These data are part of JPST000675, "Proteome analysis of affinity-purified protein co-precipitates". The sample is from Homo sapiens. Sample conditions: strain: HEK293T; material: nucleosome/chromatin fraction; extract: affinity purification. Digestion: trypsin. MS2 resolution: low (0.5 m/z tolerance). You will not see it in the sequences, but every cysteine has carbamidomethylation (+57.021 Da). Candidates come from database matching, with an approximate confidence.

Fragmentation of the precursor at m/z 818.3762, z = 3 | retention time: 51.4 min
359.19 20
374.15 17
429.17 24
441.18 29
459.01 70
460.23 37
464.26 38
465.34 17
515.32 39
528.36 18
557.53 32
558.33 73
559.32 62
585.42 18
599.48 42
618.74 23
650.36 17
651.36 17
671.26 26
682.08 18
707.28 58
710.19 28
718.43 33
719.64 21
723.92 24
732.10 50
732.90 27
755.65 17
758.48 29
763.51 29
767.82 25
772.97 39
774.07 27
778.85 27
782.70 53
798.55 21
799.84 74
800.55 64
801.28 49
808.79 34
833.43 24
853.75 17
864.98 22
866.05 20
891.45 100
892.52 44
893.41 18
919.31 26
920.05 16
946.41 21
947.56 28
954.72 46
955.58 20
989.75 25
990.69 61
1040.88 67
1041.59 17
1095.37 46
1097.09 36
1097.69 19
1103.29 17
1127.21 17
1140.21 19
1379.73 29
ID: EMLTAALQTDHDHVAIGADCER
Certainty: high
Alternatives: none found
Monoisotopic mass: 2452.1111 Da; Share of listed intensity explained: 29%; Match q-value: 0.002; Protein's organism: Homo sapiens; Measured neutral mass: 2452.107 Da; Order taken from the database: E1-M2, T4-A5, L7-Q8, T9-D10, H11-V14, A15-I16, A18-D19, C20-E21
Matched peaks: y3 464.26; y5 650.36; y6 707.28; y8 891.45; y12 1379.73; y14++ 798.55; y16++ 919.31; y17++ 954.72; y19++ 1040.88; y20++ 1097.09; b3 374.15; b21++ 1140.21; b5-H2O 528.36; b16-H2O++ 864.98; y20+++ or b13++ 732.10; y8 13C 892.52